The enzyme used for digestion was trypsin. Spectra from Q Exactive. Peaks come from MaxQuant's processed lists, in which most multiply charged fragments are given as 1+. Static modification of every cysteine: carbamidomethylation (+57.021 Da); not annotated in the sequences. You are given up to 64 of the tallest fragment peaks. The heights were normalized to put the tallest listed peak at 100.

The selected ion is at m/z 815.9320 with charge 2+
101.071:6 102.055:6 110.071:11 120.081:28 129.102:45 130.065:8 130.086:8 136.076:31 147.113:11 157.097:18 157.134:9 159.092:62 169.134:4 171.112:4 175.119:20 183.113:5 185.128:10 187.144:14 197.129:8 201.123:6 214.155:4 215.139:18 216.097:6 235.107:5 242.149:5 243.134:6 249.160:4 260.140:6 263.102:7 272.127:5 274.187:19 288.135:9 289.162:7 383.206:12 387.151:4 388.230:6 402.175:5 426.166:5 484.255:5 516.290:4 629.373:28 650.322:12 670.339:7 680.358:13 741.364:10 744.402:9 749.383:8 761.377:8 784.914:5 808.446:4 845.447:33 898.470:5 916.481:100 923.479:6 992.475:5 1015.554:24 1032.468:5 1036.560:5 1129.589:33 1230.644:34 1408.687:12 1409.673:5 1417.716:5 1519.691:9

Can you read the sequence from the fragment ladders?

Taking the precursor at m/z 815.9320 with its charge of 2+, we get a neutral mass of 1629.849 Da.

y fragments, read from the C-terminus, starting with one water and one proton (19.018):
y1 175.119: +156.101 = R
y2 289.162: +114.043 = N
y3 388.230: +99.068 = V
y4 516.290: +128.060 = Q
y5 629.373: +113.083 = L/I
y6 744.402: +115.029 = D
y7 845.447: +101.045 = T
y8 916.481: +71.034 = A
y9 1015.554: +99.073 = V
y10 1129.589: +114.035 = N
y11 1230.644: +101.055 = T
Between the last y ion and the whole peptide (MH+): 400.21 = an unassigned stretch

Sequence with mass gaps: <gap 400.21>TNVATDLQVNR. Read L as L or I.

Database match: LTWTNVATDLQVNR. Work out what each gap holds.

Gap 400.21 -> LTW (400.211)
The whole peptide comes to 1629.847 Da, against 1629.849 measured.

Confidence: 0.99
Assigned peaks:
y1 175.119
y2 289.162
y3 388.230
y4 516.290
y5 629.373
y6 744.402
y7 845.447
y8 916.481
y9 1015.554
y10 1129.589
y11 1230.644
b2 215.139
y8-H2O 898.470
b2-H2O 197.129
b3-H2O 383.206
b4-H2O 484.255
a2 187.144
internal VA 171.112
internal LQ-CO 214.155
internal TN 216.097
internal LQ 242.149
internal TW-CO 260.140
internal TW 288.135
internal WTN 402.175
imm Q 101.071
imm W 159.092